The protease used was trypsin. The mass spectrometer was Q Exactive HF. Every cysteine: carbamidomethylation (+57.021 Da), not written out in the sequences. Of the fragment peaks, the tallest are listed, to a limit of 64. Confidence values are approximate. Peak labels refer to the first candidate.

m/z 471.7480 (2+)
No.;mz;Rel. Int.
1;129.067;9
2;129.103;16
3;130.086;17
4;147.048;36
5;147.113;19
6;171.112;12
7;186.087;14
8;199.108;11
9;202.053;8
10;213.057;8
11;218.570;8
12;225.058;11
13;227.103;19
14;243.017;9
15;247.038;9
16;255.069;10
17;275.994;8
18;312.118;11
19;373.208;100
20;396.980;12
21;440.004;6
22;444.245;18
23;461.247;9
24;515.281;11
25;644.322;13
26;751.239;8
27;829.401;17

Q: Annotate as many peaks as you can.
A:
mz,ion
147.113,y1 +K
373.208,y3 +PE
444.245,y4 +A
515.281,y5 +A
644.322,y6 +E
829.401,y8 +GQ
171.112,b2 +LG
129.103,y1-H2O
130.086,y1-NH3
186.087,int. GQ
199.108,int. PE-CO
227.103,int. PE

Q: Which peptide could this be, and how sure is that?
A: LGQEAAPEK 0.99

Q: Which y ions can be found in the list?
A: y1, y3, y4, y5, y6 and y8.

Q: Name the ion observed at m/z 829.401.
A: mz=829.401; ion=y8; description=the last 8 residues (GQEAAPEK), charge 1+

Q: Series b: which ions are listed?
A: b2.